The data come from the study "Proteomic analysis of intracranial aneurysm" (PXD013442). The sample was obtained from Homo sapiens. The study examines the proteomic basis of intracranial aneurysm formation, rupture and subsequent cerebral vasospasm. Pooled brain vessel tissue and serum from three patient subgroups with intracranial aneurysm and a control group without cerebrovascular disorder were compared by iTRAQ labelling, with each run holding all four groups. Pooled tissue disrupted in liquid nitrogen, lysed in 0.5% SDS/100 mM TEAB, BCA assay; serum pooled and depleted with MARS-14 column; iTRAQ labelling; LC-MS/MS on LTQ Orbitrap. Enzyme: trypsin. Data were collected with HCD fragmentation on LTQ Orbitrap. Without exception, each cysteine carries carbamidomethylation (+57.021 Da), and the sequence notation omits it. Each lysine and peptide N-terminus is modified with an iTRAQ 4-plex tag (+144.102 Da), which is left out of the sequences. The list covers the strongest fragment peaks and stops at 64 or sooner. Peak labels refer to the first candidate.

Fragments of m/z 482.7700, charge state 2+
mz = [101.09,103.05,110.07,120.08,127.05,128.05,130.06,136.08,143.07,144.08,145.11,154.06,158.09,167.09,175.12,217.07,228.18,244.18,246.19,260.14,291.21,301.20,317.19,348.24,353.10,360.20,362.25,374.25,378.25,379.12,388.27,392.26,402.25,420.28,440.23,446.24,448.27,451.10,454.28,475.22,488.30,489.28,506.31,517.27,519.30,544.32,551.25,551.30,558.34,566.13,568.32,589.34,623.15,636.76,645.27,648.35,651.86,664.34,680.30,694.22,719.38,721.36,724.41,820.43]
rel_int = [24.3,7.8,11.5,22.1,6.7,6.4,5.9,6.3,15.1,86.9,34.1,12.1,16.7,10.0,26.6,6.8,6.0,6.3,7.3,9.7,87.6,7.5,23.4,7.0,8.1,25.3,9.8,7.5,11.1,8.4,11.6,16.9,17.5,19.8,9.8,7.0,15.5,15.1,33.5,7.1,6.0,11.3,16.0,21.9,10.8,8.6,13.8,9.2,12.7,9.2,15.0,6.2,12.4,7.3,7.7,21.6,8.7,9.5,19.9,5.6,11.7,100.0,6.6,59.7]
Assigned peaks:
  175.12 y1
  317.19 y3
  446.24 y4
  517.27 y5
  664.34 y6
  721.36 y7
  244.18 b1
  301.20 b2
  448.27 b3
  519.30 b4
  648.35 b5
  719.38 b6
  158.09 y1-NH3
  420.28 a3
  120.08 immonium F
  145.11 cleaved tag
Putative IDs:
* VGFAEAAR: 0.99
PTMs: only the fixed ones; Mass error: -0.5 ppm; Backbone bonds with an ion: 7 of 7; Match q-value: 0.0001; Protein: Cathepsin D (CTSD, P07339); Location: 404-411; Protein's organism: Homo sapiens; Precursor neutral mass: 963.525 Da; Order not fixed by the main ion series: none